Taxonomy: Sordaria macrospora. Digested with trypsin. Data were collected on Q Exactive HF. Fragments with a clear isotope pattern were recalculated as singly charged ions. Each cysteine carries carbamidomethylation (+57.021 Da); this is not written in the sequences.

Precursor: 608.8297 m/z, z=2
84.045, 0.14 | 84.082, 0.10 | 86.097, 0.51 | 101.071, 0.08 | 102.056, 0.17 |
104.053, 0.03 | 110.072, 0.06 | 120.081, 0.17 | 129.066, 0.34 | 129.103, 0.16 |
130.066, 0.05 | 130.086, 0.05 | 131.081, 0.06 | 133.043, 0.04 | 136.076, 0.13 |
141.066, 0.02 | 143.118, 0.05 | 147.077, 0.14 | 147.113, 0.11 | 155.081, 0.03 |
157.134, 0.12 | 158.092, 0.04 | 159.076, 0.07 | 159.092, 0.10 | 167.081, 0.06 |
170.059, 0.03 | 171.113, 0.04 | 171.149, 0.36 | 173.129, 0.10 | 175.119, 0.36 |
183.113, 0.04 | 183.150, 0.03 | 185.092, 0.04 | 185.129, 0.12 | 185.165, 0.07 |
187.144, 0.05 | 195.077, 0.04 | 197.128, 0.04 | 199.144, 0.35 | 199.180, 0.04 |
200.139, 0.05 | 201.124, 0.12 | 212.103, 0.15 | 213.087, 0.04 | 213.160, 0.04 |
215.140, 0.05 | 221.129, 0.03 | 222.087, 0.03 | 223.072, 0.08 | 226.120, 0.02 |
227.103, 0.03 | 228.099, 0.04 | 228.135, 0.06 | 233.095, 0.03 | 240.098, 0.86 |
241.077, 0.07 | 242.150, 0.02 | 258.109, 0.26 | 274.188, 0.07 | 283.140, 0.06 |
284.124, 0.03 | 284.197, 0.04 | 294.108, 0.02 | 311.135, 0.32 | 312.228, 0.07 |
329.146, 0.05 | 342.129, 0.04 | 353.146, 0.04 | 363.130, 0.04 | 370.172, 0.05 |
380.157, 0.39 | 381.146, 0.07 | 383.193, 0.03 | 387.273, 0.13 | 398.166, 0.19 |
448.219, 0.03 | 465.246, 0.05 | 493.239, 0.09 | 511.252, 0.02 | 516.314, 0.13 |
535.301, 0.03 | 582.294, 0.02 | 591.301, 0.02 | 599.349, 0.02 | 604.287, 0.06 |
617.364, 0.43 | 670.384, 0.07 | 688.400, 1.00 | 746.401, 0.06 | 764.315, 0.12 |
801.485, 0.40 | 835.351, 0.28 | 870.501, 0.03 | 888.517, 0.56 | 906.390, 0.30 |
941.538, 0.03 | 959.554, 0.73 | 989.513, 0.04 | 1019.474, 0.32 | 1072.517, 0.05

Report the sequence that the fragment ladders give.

The precursor at m/z 608.8297, charge 2+, has a neutral mass of 1215.645 Da.

The y series goes from the C-terminus, and its starting value is water plus a proton (19.018):
y1 175.119: +156.101 = R
y2 274.188: +99.069 = V
y3 387.273: +113.085 = L/I
y4 516.314: +129.041 = E
y5 617.364: +101.050 = T
y6 688.400: +71.036 = A
y7 801.485: +113.085 = L/I
y8 888.517: +87.032 = S
y9 959.554: +71.037 = A
From the last y ion to the whole peptide (MH+): 257.10 = possibly A + W, or C(+57.02) + P, or E + Q

b series | from N-terminus | start H+ (1.007):
b2 258.109: +257.102 = possibly A + W, or C(+57.02) + P, or E + Q
b3 329.146: +71.037 = A

Result: <257.102>ASLATELVR, incomplete where a mass is shown. L = Leu or Ile.

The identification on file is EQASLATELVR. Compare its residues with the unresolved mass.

257.102 = EQ (calculated 257.101)
Its calculated mass is 1215.646 Da, and the precursor gives 1215.645.

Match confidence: almost certain, 99%
Assignments: y6+ = 688.400, b2-H2O+ = 240.098, y9+ = 959.554, y8+ = 888.517, immonium L/I = 86.097, y5+ = 617.364, y7+ = 801.485, y1+ = 175.119, b3-H2O+ = 311.135, b2+ = 258.109, b4-H2O+ = 398.166, a1+ = 102.056, immonium E-H2O = 84.045, y4+ = 516.314, y3+ = 387.273, internal-LA = 185.129, internal-SL = 201.124, internal-LA-CO = 157.134, internal-SL-CO = 173.129, immonium Q = 101.071, internal-LV-CO = 185.165, y2+ = 274.188, internal-AS = 159.076, y6-H2O+ = 670.384, internal-AS-CO = 131.081, b3+ = 329.146, internal-LV = 213.160, internal-SL-H2O = 183.113, y1-NH3+ = 158.092, y8-H2O+ = 870.501, y9-H2O+ = 941.538, y10-H2O++ = 535.301, b6-H2O+ = 582.294, b5-H2O+ = 511.252, internal-AS-H2O = 141.066, y5-H2O+ = 599.349